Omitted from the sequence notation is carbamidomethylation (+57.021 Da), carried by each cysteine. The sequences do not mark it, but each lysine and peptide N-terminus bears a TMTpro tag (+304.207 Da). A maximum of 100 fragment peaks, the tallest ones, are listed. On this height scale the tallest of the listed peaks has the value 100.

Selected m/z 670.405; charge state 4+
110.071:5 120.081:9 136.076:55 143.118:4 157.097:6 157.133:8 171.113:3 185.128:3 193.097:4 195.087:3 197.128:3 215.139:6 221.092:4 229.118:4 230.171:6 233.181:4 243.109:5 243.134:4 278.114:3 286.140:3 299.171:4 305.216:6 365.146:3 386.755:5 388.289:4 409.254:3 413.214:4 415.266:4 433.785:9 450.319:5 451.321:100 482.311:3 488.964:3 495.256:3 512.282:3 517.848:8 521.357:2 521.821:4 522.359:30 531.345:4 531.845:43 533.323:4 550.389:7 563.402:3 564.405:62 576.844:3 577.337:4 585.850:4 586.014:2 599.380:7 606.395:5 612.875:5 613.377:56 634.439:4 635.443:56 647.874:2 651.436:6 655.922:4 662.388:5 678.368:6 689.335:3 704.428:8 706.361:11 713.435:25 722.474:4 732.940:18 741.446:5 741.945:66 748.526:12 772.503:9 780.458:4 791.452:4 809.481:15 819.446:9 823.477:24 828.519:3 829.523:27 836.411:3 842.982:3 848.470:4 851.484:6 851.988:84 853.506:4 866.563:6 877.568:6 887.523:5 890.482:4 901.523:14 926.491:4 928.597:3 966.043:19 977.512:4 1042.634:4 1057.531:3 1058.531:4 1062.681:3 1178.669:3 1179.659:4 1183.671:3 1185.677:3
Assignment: KEPVYLSGYGVELAIK - 0.99
PTMs: only the fixed ones | Chemical formula: C107[13C]21H207N21[15N]6O33 | Calculated monoisotopic mass: 2677.5876 Da | Matched intensity: 67% | Cleavages seen: 13 of 15 | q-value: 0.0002 | Protein: UDP-glucose:glycoprotein glucosyltransferase 1 (UGGT1, Q9NYU2) | Location: 236-251 | Species: Homo sapiens
Peaks accounted for:
451.321  y1
851.988  b10 2+
741.945  b8 2+
564.405  y2
613.377  b5 2+
635.443  y3
136.076  imm(Y)
531.845  b4 2+
713.435  b7 2+
823.477  b9 2+
966.043  b12 2+
732.940  b8-H2O 2+
901.523  b11 2+
748.526  y4
433.785  b2 2+
157.133  internal LA-CO
704.428  b7-H2O 2+
305.216  intact tag
866.563  b2
877.568  y5
215.139  internal EL-CO
157.097  internal GV
193.097  internal GY-CO
221.092  internal GY
243.134  internal EL
229.118  internal VE
278.114  internal GYG
185.128  internal LA
1062.681  b4
286.140  internal GVE
197.128  internal PV
482.311  b3 2+
365.146  internal SGYG
842.982  b10-H2O 2+

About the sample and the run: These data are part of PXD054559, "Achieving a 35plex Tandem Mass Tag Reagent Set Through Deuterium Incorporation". Biological source: Homo sapiens. Sample conditions: material: cells. Proteins were proteolysed with trypsin. Precursors were fragmented using HCD.